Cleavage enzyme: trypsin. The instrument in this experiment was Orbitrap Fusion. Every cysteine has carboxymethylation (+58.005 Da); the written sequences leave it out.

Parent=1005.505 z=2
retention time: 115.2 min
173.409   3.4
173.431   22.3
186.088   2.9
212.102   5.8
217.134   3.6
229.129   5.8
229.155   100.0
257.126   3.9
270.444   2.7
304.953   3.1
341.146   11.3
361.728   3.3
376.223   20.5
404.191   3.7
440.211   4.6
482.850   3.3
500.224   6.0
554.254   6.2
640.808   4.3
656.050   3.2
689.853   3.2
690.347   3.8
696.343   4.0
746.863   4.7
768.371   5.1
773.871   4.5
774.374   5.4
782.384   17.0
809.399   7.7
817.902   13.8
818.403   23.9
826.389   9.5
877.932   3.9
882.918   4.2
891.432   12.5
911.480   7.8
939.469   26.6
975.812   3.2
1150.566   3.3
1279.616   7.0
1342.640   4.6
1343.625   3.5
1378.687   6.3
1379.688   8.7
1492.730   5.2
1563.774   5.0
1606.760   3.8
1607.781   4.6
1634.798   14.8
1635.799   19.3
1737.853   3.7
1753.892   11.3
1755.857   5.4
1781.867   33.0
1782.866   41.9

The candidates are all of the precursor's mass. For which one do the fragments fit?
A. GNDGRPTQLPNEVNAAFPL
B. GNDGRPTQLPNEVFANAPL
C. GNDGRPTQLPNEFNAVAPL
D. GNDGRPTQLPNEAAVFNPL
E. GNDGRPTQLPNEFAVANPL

Pick A, GNDGRPTQLPNEVNAAFPL.

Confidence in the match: 99%
Fragment assignments: 229.155: y_2, 1782.866: b_17 M+1, 1781.867: b_17, 939.469: b_9, 818.403: b_16^2+ M+1, 376.223: y_3, 1635.799: b_16 M+1, 782.384: b_15^2+, 1634.798: b_16, 817.902: b_16^2+, 891.432: b_17^2+, 341.146: internal-PNE, 826.389: b_8, 1379.688: b_13 M+1, 911.480: y_17-17^2+, 809.399: b_16-17^2+, 1279.616: b_12, 1378.687: b_13, 500.224: b_5, 212.102: internal-PN, 774.374: b_15-17^2+ M+1, 1492.730: b_14, 1563.774: b_15, 746.863: b_14^2+, 773.871: b_15-17^2+, 882.918: b_17-17^2+, 257.126: internal-NAA, 1150.566: b_11, 689.853: b_13^2+, 186.088: internal-NA